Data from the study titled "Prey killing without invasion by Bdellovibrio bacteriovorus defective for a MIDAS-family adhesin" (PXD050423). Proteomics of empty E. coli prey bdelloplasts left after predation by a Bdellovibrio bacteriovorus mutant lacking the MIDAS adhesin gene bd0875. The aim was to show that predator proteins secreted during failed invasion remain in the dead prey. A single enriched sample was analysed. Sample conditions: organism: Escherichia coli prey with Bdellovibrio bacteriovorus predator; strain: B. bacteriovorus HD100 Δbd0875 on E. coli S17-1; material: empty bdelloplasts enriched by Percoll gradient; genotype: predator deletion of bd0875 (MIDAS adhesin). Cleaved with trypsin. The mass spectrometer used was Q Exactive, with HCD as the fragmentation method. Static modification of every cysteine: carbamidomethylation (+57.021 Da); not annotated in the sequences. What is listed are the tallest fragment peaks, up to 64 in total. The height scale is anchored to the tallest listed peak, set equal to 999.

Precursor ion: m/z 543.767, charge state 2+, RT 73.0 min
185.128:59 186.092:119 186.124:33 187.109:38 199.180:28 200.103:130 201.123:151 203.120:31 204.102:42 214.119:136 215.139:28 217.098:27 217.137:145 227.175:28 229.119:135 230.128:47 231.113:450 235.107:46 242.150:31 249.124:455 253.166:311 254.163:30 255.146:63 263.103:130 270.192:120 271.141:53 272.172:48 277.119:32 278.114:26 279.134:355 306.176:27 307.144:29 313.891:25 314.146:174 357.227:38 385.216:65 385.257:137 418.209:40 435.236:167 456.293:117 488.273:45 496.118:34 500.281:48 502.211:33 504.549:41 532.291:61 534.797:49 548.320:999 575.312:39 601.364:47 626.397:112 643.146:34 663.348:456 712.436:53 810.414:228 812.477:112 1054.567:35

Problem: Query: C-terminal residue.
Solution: It is tyrosine (Y).

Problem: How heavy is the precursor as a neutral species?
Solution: Subtract 1.00728 from the m/z and multiply the result by 2: 1085.519 Da.

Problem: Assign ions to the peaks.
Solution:
* 201.123 = internal-DL-28
* 229.119 = internal-DL
* 235.107 = internal-FD-28
* 249.124 = a2
* 254.163 = internal-RP
* 263.103 = internal-FD
* 270.192 = internal-LR
* 277.119 = b2
* 279.134 = y2
* 418.209 = y3-17
* 435.236 = y3
* 532.291 = internal-FDLR
* 548.320 = y4
* 663.348 = y5
* 810.414 = y6

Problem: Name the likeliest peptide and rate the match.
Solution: EFFDLRPY, very strong

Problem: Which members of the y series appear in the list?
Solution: y2, y3, y4, y5 and y6.

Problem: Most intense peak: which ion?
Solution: m/z 548.320 is assigned as y4, that is, the last 4 residues (LRPY), charge 1+.

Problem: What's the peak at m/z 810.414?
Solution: m/z 810.414 represents y6, namely the last 6 residues (FDLRPY), charge 1+.

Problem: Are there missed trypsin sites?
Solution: Zero.